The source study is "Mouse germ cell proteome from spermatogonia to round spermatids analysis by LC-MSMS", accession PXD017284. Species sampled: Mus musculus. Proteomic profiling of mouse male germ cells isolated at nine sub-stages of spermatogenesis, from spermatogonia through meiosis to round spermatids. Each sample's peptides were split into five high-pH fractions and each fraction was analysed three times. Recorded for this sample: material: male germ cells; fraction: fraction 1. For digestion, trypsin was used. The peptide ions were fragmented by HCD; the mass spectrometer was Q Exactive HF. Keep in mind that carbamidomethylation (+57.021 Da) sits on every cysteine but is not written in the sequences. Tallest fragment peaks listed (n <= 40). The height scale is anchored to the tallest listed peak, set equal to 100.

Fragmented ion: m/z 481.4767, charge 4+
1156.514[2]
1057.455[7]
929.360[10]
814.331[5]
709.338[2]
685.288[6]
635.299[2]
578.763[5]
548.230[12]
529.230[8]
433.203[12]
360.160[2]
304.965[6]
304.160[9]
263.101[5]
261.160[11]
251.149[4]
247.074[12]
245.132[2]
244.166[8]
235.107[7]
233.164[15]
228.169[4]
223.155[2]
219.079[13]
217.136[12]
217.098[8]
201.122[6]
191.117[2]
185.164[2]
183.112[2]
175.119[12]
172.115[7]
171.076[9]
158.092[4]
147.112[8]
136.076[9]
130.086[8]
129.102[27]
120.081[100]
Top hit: FDMIFIVKDEHN[Deamidated]EER
Confidence: 99%
PTMs: deamidation on N12
Monoisotopic mass: 1921.8880 Da
Mass error: -5.4 ppm
Backbone bonds with an ion: 11 of 14
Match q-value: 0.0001
Precursor neutral mass: 1921.878 Da
Order not fixed by the main ion series: F1-D2, M3-F5
Peak identities:
mz,ion
175.12,y1+
304.16,y2+
433.20,y3+
548.23,y4+
685.29,y5+
814.33,y6+
929.36,y7+
1057.46,y8+
529.23,y8++
1156.51,y9+
578.76,y9++
635.30,y10++
263.10,b2+
158.09,y1-NH3+
235.11,a2+
217.14,internal MI-CO
219.08,internal DM-CO
228.17,internal VK
233.16,internal IF-CO
245.13,internal MI
247.07,internal DM
261.16,internal IF
360.16,internal DMI
120.08,Imm-F